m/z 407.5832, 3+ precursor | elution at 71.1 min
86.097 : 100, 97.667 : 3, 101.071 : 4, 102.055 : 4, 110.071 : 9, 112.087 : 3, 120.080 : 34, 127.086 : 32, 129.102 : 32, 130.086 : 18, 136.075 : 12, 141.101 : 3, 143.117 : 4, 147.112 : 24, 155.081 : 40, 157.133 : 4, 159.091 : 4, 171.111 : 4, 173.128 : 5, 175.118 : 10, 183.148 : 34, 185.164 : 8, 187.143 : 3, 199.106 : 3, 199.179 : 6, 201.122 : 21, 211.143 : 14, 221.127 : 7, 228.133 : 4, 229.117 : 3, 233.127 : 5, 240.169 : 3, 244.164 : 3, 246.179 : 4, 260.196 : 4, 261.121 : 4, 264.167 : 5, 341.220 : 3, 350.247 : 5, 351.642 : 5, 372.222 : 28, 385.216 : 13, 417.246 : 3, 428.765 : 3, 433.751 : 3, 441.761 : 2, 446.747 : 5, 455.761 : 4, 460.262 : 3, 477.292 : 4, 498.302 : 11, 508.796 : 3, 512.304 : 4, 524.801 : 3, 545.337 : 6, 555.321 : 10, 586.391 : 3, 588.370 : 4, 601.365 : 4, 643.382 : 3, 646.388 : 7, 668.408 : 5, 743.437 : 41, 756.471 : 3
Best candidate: GPIPLPTKIER, high, 99%
PTMs: none
Precursor error: -0.9 ppm
Bonds covered: 8 of 10
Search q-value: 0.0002
Precursor neutral mass: 1219.728 Da
Ions assigned: 86.10 (imm L/I), 743.44 (y6), 155.08 (b2), 183.15 (internal PI-CO), 127.09 (a2), 372.22 (y6^2), 211.14 (internal PI), 175.12 (y1), 646.39 (y5), 545.34 (y4), 264.17 (y4-H2O^2), 171.11 (internal PT-CO), 477.29 (y8^2), 102.06 (imm E), 240.17 (a3), 417.25 (y3), 428.77 (y7^2), 112.09 (imm R-NH3), 199.11 (internal PT)

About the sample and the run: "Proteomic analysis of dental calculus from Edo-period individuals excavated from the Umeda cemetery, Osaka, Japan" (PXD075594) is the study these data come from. Experimental condition: organism: Homo sapiens; material: dental calculus (archaeological). Protein cleavage by trypsin. MS/MS on Q Exactive Plus, fragmentation by HCD.